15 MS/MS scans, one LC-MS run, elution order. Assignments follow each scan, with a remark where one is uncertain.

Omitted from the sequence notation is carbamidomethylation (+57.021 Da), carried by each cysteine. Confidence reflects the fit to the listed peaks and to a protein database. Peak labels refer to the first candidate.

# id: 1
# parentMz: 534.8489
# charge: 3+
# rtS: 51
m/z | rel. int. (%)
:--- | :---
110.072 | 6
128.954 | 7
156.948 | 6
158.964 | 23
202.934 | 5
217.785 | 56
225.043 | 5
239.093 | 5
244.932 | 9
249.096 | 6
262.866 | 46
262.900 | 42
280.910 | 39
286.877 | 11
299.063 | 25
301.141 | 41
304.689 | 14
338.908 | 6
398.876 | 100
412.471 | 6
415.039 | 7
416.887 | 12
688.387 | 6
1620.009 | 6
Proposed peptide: unidentified

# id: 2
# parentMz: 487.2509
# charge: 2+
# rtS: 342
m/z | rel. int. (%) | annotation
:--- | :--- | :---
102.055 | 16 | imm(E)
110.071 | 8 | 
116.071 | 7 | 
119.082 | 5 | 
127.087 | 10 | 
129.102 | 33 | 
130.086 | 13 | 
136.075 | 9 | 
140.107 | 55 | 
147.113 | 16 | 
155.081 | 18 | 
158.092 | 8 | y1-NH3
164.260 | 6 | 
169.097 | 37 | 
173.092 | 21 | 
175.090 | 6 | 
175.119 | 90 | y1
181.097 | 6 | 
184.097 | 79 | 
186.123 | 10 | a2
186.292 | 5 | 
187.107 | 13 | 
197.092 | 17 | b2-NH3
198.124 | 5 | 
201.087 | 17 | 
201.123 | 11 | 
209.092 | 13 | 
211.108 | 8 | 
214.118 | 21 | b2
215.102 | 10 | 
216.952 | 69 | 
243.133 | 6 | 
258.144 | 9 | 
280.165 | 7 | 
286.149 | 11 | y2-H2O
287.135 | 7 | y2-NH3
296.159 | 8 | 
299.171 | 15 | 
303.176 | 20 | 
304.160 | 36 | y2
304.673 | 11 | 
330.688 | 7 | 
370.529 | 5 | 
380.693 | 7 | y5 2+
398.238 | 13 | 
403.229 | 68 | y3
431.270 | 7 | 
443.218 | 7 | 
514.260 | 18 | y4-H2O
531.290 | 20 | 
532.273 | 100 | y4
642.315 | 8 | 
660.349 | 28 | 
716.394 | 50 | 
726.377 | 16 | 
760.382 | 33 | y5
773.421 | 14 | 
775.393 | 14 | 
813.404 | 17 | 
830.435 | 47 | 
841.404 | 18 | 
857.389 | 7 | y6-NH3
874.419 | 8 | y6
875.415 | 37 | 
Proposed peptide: VNK(+100.02)EVER
Conf.: near certain, 98%
Close rivals: nothing close

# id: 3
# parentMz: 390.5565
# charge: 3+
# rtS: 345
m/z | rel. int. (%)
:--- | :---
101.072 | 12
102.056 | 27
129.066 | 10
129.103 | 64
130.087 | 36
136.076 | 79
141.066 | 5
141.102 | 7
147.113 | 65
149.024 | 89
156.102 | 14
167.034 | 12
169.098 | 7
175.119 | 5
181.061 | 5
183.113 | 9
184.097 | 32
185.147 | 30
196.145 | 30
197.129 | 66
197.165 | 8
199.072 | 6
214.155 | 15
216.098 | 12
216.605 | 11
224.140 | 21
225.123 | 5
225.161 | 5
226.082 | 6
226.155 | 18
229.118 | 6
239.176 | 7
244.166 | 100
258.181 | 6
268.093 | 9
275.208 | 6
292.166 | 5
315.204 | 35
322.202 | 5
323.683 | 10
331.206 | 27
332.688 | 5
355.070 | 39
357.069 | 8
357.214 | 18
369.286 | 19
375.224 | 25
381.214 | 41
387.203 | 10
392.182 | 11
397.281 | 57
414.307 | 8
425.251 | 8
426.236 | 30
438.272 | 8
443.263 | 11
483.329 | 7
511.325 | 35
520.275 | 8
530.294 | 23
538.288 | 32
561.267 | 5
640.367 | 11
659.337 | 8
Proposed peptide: unassigned

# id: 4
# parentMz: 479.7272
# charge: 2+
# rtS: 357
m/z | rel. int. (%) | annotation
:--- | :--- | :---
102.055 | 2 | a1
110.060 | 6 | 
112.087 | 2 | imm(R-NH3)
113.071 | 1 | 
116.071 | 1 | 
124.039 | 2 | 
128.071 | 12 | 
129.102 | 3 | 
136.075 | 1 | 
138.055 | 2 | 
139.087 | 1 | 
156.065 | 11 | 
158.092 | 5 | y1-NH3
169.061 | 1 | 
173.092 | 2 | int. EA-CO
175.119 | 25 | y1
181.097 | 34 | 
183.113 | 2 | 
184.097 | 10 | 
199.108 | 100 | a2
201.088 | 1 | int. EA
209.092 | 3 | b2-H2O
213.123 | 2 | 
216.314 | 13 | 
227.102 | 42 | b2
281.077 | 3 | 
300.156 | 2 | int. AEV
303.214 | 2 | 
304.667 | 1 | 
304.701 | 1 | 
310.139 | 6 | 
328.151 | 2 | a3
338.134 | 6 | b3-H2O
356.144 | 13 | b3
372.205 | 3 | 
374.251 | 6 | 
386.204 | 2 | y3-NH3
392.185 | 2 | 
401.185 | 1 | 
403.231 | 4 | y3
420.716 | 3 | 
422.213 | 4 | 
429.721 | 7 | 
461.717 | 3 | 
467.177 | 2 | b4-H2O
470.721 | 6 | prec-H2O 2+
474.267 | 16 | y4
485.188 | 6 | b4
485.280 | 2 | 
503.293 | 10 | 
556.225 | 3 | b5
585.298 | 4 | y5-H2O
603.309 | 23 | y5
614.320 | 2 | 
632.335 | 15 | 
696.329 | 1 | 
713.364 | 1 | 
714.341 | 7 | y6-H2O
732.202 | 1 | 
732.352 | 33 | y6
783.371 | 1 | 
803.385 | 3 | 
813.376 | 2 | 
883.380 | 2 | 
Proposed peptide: EPEEAEVR
Conf.: toss-up, 50%
Close rivals: something unlisted (toss-up, 50%)

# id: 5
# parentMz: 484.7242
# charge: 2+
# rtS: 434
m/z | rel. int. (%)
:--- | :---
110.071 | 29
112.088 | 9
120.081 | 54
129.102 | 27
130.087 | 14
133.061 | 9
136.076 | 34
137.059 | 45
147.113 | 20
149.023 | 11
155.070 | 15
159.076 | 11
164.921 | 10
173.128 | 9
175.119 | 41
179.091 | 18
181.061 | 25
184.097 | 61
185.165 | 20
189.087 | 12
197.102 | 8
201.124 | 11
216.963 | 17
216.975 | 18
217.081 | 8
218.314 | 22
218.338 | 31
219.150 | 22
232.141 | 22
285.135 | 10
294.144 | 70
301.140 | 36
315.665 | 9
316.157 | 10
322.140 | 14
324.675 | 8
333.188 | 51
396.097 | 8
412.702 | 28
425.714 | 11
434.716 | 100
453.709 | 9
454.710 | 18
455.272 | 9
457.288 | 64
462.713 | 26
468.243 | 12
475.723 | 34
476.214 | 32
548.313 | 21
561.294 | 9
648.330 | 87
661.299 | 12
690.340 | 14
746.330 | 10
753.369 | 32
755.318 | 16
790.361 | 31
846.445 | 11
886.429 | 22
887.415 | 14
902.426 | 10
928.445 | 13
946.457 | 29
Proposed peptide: unassigned

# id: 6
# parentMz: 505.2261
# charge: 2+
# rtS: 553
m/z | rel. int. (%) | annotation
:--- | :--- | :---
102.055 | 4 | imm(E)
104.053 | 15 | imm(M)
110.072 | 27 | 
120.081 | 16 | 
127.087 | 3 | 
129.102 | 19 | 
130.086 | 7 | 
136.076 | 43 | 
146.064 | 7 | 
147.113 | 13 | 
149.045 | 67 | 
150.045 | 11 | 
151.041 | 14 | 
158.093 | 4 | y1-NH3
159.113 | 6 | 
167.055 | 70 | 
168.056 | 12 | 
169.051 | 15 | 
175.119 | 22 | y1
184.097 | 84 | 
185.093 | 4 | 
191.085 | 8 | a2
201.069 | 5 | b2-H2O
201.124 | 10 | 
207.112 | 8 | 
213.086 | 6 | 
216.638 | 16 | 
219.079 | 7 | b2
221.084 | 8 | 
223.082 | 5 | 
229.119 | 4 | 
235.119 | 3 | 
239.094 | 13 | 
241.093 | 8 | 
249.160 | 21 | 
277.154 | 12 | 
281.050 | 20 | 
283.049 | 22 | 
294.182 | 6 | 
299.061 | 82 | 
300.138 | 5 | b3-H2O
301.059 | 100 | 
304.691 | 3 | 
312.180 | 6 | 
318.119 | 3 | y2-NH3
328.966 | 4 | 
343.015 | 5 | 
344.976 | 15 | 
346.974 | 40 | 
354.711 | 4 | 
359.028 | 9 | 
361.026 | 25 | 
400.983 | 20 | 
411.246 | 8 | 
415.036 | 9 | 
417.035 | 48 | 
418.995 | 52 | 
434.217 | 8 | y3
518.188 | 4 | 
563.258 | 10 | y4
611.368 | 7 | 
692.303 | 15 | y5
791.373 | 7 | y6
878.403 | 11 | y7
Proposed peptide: MSVEEVCR
Conf.: very likely, 90%
Close rivals: nothing close

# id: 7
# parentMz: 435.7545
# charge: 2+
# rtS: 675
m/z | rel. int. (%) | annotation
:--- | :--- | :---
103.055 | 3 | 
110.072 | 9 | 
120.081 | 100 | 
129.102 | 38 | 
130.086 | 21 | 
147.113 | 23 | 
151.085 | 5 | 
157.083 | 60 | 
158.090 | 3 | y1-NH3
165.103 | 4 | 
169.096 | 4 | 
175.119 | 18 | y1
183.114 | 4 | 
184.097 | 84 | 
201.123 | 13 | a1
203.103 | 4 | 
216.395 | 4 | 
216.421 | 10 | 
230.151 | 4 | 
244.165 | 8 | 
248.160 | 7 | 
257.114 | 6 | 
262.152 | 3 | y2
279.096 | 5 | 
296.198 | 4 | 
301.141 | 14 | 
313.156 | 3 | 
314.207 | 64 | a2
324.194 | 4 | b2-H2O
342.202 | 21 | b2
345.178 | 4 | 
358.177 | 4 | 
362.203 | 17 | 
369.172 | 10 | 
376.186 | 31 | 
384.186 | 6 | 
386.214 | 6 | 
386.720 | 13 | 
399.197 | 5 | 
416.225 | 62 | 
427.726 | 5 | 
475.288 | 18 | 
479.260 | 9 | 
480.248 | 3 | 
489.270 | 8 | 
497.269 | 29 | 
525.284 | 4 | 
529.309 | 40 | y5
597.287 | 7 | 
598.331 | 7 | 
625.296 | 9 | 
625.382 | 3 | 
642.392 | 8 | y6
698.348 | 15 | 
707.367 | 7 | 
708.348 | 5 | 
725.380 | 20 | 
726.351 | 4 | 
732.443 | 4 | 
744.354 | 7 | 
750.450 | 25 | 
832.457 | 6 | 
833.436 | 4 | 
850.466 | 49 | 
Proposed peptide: K(+100.02)IPGISR
Conf.: toss-up, 50%
Close rivals: something unlisted (toss-up, 50%)

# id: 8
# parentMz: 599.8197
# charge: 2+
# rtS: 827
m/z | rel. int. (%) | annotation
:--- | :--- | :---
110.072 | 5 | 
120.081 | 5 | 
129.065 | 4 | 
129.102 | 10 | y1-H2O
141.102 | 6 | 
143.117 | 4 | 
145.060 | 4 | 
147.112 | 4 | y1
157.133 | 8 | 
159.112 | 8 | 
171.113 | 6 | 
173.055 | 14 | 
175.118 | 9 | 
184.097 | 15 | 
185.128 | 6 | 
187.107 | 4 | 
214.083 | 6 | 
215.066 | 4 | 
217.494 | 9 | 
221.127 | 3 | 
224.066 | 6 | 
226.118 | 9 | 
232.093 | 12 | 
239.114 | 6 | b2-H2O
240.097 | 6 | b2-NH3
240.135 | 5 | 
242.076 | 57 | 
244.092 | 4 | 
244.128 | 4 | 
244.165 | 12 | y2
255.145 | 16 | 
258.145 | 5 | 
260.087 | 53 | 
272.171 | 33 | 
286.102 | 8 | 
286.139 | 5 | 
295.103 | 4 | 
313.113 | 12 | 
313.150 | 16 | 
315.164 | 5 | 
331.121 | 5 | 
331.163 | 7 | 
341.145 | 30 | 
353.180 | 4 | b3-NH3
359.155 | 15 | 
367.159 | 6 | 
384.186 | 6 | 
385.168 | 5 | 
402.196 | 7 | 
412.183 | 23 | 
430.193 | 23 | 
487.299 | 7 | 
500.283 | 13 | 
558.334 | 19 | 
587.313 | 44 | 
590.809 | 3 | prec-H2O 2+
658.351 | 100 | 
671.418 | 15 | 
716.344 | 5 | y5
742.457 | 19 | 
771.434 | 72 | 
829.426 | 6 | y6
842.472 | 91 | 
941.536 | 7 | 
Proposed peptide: QQILDEK(+100.02)PK
Conf.: likely, 65%
Close rivals: something unlisted (long shot, 35%)

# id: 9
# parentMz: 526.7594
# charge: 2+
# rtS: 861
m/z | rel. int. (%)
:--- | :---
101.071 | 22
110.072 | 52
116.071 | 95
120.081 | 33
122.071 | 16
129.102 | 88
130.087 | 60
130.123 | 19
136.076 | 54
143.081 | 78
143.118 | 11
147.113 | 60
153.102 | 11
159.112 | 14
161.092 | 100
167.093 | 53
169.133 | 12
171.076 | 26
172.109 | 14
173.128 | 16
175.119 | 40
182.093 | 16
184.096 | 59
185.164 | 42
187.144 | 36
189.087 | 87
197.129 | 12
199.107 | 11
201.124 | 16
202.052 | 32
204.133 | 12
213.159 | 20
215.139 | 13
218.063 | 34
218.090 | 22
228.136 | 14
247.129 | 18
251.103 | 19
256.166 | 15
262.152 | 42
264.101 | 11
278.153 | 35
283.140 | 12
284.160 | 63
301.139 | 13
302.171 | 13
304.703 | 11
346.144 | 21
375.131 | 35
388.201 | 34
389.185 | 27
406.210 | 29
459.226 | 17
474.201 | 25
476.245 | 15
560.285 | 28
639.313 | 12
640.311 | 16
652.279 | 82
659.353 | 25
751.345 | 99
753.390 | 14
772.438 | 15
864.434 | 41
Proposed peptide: no peptide assigned

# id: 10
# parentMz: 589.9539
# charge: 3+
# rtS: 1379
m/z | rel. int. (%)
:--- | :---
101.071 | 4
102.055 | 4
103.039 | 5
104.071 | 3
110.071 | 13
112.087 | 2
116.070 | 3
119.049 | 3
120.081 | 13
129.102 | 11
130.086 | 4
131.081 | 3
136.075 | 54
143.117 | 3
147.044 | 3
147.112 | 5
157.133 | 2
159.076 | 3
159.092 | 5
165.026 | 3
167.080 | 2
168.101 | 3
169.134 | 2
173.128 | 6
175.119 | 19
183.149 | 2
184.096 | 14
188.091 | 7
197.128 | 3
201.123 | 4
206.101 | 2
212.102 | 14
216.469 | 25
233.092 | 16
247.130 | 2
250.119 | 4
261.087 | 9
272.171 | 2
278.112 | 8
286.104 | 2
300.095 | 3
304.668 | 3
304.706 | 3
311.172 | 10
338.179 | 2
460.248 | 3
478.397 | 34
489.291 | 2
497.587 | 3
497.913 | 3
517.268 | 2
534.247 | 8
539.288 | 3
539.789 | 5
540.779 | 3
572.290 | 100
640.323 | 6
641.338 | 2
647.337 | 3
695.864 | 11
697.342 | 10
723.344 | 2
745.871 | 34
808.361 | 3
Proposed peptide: no peptide assigned

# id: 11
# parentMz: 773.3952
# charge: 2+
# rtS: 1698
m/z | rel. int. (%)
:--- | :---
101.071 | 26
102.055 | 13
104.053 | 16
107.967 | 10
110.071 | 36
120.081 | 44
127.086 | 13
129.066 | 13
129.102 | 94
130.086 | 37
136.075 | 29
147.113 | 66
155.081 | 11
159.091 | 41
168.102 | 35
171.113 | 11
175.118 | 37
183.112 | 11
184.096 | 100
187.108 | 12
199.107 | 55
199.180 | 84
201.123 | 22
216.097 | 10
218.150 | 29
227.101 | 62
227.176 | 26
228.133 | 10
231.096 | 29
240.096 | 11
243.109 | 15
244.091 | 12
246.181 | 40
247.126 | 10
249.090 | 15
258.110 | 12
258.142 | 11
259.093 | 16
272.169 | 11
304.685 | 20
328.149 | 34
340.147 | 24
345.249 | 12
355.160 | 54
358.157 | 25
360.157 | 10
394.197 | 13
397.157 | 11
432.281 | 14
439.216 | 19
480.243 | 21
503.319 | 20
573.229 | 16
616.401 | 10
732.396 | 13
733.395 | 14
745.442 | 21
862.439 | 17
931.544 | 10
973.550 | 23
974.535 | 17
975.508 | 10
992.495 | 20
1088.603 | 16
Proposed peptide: no reliable match

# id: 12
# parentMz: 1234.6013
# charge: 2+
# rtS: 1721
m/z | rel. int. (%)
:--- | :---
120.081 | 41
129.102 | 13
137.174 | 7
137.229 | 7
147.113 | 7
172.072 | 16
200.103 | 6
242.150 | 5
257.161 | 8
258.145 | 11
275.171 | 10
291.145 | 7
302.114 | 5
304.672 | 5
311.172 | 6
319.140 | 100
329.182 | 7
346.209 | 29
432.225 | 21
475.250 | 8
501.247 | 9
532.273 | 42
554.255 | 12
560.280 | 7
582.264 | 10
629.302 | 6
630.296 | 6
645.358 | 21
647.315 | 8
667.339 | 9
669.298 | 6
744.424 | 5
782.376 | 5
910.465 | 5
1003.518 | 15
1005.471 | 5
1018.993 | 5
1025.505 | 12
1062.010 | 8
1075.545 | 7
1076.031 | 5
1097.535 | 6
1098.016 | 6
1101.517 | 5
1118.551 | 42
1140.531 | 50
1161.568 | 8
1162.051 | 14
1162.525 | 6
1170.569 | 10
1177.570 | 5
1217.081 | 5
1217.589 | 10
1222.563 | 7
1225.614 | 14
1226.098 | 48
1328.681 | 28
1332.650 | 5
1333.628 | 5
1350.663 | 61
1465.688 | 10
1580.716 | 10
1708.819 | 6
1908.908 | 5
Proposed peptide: unassigned

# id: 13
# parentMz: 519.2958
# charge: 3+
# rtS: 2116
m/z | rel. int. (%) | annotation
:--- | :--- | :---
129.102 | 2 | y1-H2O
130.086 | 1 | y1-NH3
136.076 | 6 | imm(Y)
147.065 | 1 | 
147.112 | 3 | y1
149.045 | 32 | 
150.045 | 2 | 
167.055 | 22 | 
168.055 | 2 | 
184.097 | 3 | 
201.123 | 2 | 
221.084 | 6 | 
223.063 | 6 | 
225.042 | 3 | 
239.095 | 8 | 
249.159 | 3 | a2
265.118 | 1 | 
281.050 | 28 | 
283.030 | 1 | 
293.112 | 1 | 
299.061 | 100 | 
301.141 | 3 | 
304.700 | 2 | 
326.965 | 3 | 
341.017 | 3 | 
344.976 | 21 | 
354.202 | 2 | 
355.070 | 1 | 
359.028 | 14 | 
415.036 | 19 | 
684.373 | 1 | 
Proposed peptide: IYEVEK(+100.02)AIHLLK
Conf.: long shot, 35%
Close rivals: something unlisted (likely, 65%)

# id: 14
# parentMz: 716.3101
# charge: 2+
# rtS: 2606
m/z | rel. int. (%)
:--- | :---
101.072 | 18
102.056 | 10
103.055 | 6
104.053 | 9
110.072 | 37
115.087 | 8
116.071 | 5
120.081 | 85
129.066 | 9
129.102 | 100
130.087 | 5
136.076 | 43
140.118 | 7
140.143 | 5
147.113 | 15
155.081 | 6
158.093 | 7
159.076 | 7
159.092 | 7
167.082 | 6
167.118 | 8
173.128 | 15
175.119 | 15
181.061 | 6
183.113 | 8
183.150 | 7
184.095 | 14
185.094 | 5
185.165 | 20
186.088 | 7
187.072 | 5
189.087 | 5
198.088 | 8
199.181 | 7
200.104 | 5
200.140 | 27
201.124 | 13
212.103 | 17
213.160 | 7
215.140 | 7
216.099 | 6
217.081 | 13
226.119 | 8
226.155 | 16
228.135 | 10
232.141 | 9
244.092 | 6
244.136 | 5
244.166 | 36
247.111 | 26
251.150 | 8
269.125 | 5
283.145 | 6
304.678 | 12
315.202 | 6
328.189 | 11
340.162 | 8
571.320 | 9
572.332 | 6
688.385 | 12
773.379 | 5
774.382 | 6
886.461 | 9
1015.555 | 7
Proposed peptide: unassigned

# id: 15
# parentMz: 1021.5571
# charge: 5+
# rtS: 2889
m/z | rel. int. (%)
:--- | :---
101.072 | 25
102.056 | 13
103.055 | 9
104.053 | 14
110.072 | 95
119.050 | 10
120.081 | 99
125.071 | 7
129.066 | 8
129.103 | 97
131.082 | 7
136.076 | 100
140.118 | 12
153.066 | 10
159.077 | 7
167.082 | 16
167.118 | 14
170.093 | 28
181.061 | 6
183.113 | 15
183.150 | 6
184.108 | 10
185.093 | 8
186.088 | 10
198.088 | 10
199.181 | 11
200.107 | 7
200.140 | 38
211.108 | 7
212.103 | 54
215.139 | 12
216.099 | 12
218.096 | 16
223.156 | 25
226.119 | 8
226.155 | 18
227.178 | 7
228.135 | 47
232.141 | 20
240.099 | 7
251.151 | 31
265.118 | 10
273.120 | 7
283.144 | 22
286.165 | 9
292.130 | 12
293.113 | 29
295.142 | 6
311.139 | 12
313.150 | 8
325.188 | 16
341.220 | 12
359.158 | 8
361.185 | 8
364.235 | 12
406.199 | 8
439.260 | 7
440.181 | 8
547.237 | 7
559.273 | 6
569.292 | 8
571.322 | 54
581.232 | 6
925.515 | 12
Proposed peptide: not identified

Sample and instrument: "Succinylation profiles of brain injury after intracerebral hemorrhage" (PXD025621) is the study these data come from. The biological material was derived from Mus musculus. Sample conditions: strain: C57BL/6; material: brain tissue; treatment: sham (saline injection); time: 3 days after surgery; extract: succinyllysine-enriched peptides. Protein cleavage by trypsin. Acquired on Q Exactive HF with HCD.